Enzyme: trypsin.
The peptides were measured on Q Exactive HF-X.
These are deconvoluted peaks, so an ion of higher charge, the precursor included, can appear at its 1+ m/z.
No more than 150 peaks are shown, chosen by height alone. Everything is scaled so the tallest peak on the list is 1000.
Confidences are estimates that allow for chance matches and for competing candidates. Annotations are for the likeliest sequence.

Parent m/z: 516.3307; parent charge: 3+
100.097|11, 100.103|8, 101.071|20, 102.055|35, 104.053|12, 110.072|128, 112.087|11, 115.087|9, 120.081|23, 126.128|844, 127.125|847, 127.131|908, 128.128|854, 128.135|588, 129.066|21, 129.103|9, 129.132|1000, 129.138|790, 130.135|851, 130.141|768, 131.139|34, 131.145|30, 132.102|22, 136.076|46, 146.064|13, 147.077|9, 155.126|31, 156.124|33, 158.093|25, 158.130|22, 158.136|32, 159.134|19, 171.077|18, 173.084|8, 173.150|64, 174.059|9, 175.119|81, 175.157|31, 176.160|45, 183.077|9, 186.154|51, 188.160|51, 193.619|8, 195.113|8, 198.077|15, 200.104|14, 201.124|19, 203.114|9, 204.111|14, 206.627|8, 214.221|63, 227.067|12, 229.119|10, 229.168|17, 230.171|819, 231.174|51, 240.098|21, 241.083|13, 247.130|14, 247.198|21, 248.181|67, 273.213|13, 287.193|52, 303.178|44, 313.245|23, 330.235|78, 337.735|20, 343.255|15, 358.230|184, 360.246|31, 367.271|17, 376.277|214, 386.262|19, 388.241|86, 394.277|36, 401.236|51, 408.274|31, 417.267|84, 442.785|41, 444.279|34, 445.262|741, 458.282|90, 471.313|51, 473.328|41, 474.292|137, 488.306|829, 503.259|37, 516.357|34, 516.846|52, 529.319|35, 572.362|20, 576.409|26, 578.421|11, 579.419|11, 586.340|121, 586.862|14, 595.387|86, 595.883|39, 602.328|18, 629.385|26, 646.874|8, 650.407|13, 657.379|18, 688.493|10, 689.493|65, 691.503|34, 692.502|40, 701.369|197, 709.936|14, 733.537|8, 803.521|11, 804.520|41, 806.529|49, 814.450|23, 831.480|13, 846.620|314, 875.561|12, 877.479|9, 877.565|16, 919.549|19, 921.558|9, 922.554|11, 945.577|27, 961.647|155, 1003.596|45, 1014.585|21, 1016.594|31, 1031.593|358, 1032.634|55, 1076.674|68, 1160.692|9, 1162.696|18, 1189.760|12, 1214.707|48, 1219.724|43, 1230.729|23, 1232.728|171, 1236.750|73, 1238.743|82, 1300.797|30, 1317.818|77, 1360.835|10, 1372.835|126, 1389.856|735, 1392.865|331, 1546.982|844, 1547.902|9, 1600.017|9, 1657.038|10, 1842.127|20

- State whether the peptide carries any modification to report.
  Yes: a TMT 6/10/11-plex tag on the N-terminus, a TMT 6/10/11-plex tag on K6 and a TMT 6/10/11-plex tag on K7.

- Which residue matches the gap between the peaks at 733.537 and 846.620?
  The distance between the peaks is 113.083, which fits the residue mass of leucine or isoleucine (L/I), 113.084.

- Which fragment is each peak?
  376.277 y(1)
733.537 y(2)
367.271 y(2)^2
846.620 y(3)
961.647 y(4)
1076.674 y(5)
1189.760 y(6)
595.387 y(6)^2
358.230 b(1)
471.313 b(2)
586.340 b(3)
701.369 b(4)
814.450 b(5)
330.235 a(1)
1546.982 prec
101.071 Imm-Q
230.171 cleaved tag
126.128 reporter
127.125 reporter
127.131 reporter
128.128 reporter
128.135 reporter
129.132 reporter
129.138 reporter
130.135 reporter
130.141 reporter
131.139 reporter
131.145 reporter
231.174 cleaved tag 13C

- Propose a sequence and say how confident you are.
  (+229.16)-QIDDLK(+229.16)K(+229.16)
Certainty: 0.99
Could also be: none found

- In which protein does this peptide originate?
  Ataxin-2 (ATXN2, Q99700), residues 793 to 799.

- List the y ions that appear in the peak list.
  y1, y2, y3, y4, y5 and y6.

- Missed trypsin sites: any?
  Missed cleavage count: 1; located after K6.

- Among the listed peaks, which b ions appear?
  b1, b2, b3, b4 and b5.